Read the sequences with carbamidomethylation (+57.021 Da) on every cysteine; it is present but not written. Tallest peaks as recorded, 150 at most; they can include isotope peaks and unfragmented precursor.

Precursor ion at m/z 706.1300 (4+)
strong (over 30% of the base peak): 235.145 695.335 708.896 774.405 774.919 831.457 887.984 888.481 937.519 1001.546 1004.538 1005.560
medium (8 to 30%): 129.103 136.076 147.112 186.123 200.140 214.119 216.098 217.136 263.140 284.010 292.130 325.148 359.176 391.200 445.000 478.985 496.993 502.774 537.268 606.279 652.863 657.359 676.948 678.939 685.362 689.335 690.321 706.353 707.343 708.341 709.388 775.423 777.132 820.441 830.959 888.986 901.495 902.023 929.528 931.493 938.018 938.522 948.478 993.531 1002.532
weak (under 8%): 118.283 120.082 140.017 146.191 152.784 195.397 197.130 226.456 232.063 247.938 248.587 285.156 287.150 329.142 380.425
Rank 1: VYQSQTIQVNLMLNGKPVISAFAGDK - very strong
Precursor error: +2.3 ppm; Share of listed intensity explained: 62%; Bond coverage: 13 of 25; From protein: Cerebellin-4 (CBLN4, Q9NTU7); Position in protein: 129-154; Precursor neutral mass: 2820.491 Da; Order not fixed by the main ion series: V1-Y2, S4-Q5, T6-I7, L13-K16, P17-I19, S20-A21, F22-D25
Peak identities: 147.112 y1; 537.268 y5; 695.335 y7; 1004.538 y10; 502.774 y10++; 708.896 y14++; 774.405 y15++; 830.959 y16++; 887.984 y17++; 937.519 y18++; 1001.546 y19++; 263.140 b2; 391.200 b3; 606.279 b5; 948.478 b8; 129.103 y1-H2O; 689.335 b6-H2O; 690.321 b6-NH3; 235.145 a2; 186.123 internal GK; 197.130 internal PV; 214.119 internal VN; 216.098 internal QS; 285.156 internal LNG; 292.130 internal YQ; 359.176 internal NLM; 120.082 imm F; 136.076 imm Y; 831.457 y16++ M+1; 888.481 y17++ M+1; 888.986 y17++ M+2; 938.018 y18++ M+1; 938.522 y18++ M+2

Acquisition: Derived from Homo sapiens. Digestion was done with trypsin. Fragmentation type: HCD.